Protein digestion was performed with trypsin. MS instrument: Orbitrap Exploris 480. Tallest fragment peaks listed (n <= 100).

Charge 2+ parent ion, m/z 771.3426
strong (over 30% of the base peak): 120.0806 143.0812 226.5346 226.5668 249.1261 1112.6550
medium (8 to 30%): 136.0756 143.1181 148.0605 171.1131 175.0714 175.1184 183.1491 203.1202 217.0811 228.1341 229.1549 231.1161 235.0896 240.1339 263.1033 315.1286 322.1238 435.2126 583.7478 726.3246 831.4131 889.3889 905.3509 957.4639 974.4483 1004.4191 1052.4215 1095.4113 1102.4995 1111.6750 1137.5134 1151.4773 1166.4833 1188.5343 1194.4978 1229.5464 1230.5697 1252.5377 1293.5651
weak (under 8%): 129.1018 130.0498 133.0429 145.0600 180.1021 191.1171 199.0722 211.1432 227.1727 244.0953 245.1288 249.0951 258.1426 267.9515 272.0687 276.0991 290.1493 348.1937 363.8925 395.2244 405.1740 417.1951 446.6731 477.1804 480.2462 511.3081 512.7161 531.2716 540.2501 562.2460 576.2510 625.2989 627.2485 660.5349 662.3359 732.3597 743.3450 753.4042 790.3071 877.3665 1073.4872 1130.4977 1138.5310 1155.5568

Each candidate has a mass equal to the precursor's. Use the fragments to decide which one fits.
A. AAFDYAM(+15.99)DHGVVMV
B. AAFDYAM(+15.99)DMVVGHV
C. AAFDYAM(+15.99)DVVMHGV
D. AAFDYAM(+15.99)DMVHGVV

AAFDYAM(+15.99)DHGVVMV, listed as A. Matching the b and y ions to the spectrum gives 11 for A, 6 for B, 6 for C and 6 for D.

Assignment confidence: 0.99
Peak annotations:
* 120.0806 = Imm-F
* 136.0756 = Imm-Y
* 143.0812 = b2
* 231.1161 = y2-H2O
* 249.1261 = y2
* 290.1493 = b3
* 348.1937 = y3
* 405.1740 = b4
* 974.4483 = y9
* 1095.4113 = b10
* 1137.5134 = y10
* 1166.4833 = a11
* 1188.5343 = y11-CH4SO
* 1194.4978 = b11
* 1252.5377 = y11
* 1293.5651 = b12